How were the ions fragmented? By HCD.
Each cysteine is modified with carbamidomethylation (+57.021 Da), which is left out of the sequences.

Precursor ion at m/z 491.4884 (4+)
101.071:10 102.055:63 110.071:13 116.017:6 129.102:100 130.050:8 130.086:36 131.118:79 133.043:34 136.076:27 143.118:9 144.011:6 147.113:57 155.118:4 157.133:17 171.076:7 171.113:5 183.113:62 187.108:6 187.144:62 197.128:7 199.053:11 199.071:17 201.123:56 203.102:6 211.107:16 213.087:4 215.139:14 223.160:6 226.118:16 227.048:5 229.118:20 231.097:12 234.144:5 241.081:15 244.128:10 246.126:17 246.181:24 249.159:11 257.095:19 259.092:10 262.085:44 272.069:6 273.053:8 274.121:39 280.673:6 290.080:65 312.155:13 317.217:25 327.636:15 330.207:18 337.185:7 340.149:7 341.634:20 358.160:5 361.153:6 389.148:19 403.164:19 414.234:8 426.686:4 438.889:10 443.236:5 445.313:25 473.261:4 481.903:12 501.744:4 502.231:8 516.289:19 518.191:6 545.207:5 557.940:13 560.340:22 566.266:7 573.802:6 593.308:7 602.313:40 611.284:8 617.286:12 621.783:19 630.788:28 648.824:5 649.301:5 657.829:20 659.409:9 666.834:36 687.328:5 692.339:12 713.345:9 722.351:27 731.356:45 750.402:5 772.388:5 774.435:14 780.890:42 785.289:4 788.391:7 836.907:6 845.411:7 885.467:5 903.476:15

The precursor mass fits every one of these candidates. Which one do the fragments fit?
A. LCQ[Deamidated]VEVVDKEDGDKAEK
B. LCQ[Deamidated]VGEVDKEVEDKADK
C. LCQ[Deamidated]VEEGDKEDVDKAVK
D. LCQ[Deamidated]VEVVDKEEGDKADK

Option C. b and y ions matched to peaks: 10 for A, 8 for B, 22 for C and 9 for D.

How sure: 99%
Peaks accounted for: 102.055 -> imm(E) | 129.102 -> y1-H2O | 130.086 -> y1-NH3 | 133.043 -> imm(C(cam)) | 147.113 -> y1 | 223.160 -> y4 2+ | 246.126 -> a2 | 246.181 -> y2 | 274.121 -> b2 | 280.673 -> y5 2+ | 317.217 -> y3 | 330.207 -> y6 2+ | 340.149 -> int. Q[Deamidated]VE-H2O | 358.160 -> int. Q[Deamidated]VE | 389.148 -> int. CQ[Deamidated]V | 403.164 -> b3 | 414.234 -> int. VDKA | 443.236 -> y8-H2O 2+ | 445.313 -> y4 | 502.231 -> b4 | 516.289 -> y9 2+ | 518.191 -> int. CQ[Deamidated]VE | 560.340 -> y5 | 573.802 -> y10 2+ | 593.308 -> y11-H2O 2+ | 602.313 -> y11 2+ | 617.286 -> y16 3+ | 657.829 -> y12-H2O 2+ | 659.409 -> y6 | 666.834 -> y12 2+ | 722.351 -> y13-H2O 2+ | 731.356 -> y13 2+ | 774.435 -> y7 | 780.890 -> y14 2+ | 845.411 -> y15 2+ | 885.467 -> y8-H2O | 903.476 -> y8